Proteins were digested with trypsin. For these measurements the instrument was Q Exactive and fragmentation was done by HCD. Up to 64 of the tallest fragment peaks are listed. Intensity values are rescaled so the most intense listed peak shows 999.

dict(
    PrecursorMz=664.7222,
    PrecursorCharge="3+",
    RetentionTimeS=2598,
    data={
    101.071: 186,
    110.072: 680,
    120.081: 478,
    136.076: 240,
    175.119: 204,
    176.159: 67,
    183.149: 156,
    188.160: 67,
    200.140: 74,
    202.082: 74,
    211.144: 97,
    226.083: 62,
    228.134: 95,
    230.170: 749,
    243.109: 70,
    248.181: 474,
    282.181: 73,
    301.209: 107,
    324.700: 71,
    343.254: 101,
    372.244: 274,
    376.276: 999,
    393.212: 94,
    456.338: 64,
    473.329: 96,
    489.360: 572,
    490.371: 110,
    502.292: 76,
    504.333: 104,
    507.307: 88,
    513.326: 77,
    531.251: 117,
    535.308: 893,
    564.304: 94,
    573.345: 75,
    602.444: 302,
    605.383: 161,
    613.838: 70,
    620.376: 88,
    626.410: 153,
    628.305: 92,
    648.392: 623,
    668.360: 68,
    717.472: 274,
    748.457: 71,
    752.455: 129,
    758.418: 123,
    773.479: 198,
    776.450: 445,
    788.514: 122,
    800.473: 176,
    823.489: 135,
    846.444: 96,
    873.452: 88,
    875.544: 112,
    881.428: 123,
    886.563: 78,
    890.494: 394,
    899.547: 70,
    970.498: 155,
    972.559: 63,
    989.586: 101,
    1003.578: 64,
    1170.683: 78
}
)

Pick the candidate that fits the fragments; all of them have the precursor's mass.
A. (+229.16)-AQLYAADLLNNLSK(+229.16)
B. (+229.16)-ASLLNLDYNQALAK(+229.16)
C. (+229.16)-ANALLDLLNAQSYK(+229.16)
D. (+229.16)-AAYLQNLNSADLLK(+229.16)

D.

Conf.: 99%
Matched peaks:
101.071 immonium Q
136.076 immonium Y
200.140 int(NL-CO)
202.082 int(NS)
228.134 int(NL)
230.170 intact tag
243.109 int(QN)
301.209 b1
372.244 b2
376.276 y1
489.360 y2
535.308 b3
602.444 y3
648.392 b4
717.472 y4
748.457 a5
776.450 b5
788.514 y5
875.544 y6
890.494 b6
972.559 y7-NH3
989.586 y7
1003.578 b7